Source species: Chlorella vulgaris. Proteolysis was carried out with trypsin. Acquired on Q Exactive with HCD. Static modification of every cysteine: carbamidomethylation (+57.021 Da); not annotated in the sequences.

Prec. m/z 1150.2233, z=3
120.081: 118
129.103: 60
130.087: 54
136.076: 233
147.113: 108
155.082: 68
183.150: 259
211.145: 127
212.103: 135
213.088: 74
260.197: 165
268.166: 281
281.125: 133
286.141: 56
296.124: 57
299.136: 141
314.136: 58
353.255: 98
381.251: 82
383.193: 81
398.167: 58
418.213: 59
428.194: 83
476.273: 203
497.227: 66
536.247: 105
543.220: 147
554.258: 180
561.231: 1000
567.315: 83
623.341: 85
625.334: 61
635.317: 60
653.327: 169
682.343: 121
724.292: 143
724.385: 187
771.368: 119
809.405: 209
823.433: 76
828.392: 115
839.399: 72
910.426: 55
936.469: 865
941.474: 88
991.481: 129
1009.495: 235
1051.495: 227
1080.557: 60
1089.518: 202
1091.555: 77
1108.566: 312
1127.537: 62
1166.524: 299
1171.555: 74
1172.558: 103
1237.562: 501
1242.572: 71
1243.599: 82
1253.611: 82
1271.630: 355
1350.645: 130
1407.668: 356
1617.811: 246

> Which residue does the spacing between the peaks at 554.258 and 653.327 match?
The spacing comes out at 99.069. That corresponds to valine (V), residue mass 99.068.

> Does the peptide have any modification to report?
Yes. Mods: deamidation on N2.

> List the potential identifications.
1. VN[Deamidated]GGPAGVGLDAVYPGGSFDPLGLADDPDTFSELK, probable

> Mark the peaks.
ion	m/z
y1	147.113
y2	260.197
y4	476.273
y5	623.341
y6	724.385
y8	936.469
y9	1051.495
y10	1166.524
y11	1237.562
y12	1350.645
y13	1407.668
y15	1617.811
y15^2	809.405
y21^2	1089.518
b7	554.258
b8	653.327
b10	823.433
b12	1009.495
b13	1108.566
b14	1271.630
y1-18	129.103
y1-17	130.087
b7-18	536.247
b8-18	635.317
b12-18	991.481
b14-18	1253.611
a8	625.334
internal GP	155.082
internal PL-28	183.150
internal PL	211.145
internal GGP	212.103
internal DP	213.088
internal PLG	268.166
internal GLD	286.141
internal PDT-18	296.124
internal PGGS	299.136
internal PDT	314.136
internal PLGL	381.251
internal DPLG	383.193
internal PGGSFD	561.231
internal PLGLAD	567.315
immonium F	120.081
immonium Y	136.076